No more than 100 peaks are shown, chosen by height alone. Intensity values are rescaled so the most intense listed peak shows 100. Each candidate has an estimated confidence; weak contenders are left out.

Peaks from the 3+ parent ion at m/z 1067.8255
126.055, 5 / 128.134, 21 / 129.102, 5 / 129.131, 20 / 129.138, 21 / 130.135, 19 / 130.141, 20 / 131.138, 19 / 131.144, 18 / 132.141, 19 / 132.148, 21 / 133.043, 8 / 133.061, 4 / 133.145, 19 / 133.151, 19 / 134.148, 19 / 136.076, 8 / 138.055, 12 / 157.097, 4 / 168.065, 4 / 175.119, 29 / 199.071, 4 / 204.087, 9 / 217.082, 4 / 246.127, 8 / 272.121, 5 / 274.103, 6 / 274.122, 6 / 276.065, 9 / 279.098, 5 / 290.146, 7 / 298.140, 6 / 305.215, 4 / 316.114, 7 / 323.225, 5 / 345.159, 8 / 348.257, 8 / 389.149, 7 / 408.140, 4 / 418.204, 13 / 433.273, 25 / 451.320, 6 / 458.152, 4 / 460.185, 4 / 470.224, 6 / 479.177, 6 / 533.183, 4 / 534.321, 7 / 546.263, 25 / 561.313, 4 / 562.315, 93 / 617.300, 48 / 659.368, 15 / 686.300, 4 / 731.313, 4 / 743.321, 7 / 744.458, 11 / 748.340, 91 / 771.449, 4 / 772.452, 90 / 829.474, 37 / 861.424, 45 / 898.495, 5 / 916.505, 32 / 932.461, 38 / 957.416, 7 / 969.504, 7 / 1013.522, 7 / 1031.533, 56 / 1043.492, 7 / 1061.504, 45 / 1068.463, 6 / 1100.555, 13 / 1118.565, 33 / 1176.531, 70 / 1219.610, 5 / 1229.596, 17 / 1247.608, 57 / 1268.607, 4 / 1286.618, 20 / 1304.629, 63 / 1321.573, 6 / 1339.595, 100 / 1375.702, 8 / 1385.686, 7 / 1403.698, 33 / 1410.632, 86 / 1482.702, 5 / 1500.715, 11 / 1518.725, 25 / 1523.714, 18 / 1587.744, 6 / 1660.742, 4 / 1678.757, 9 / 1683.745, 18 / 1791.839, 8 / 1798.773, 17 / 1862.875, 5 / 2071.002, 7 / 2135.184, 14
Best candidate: (tmtpro)-QEPLGSDSEGVN(deam)C(cam)LAYDEAIMAQQDR (firm)
Molecular formula: C126[13C]7H210N34[15N]2O51S2
Calculated monoisotopic mass: 3200.4563 Da
Bonds covered: 25 of 25
Protein: Ubiquitin thioesterase OTUB1 (Otub1, B2RYG6)
Location: 11-36
Species: Rattus norvegicus
Precursor neutral mass: 3200.455 Da
Fragment annotation: tag reporter (128.134) | int. GV-CO (129.102) | tag reporter (129.131) | tag reporter (129.138) | tag reporter (130.135) | tag reporter (130.141) | tag reporter (131.138) | tag reporter (131.144) | tag reporter (132.141) | tag reporter (132.148) | imm. C(cam) (133.043) | tag reporter (133.145) | tag reporter (133.151) | tag reporter (134.148) | imm. Y (136.076) | int. GV (157.097) | y1 (175.119) | int. SE-H2O (199.071) | int. SE (217.082) | int. C(cam)L-CO (246.127) | int. SEG (274.103) | int. C(cam)L (274.122) | int. N(deam)C(cam) (276.065) | int. YD (279.098) | y2 (290.146) | whole tag (305.215) | int. DEA (316.114) | int. C(cam)LA (345.159) | int. N(deam)C(cam)L (389.149) | int. YDE (408.140) | y3 (418.204) | b1 (433.273) | int. N(deam)C(cam)LA (460.185) | int. PLGSD (470.224) | int. AYDE (479.177) | a2 (534.321) | y4 (546.263) | b2 (562.315) | y5 (617.300) | b3 (659.368) | y6-NH3 (731.313) | a4 (744.458) | y6 (748.340) | b4 (772.452) | b5 (829.474) | y7 (861.424) | b6-H2O (898.495) | b6 (916.505) | y8 (932.461) | b7-H2O (1013.522) | b7 (1031.533) | y9-H2O (1043.492) | y9 (1061.504) | b8-H2O (1100.555) | b8 (1118.565) | y10 (1176.531) | a9 (1219.610) | b9-H2O (1229.596) | b9 (1247.608) | b10-H2O (1286.618) | b10 (1304.629) | y11-H2O (1321.573) | y11 (1339.595) | a11 (1375.702) | b11-H2O (1385.686) | b11 (1403.698) | y12 (1410.632) | b12-H2O (1500.715) | b12 (1518.725) | y13 (1523.714) | b13-H2O (1660.742) | b13 (1678.757) | y14 (1683.745) | b14 (1791.839) | y15 (1798.773) | b15 (1862.875)

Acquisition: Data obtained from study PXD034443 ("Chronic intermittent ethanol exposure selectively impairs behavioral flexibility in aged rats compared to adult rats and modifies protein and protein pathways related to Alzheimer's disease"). The material is from Rattus norvegicus. The sample: material: hippocampus; time: aged (70 weeks old at start); tmt mix: ethanol gavage and water gavage rats; fraction: 2. The digestion used trypsin. Spectra were acquired on Q Exactive HF.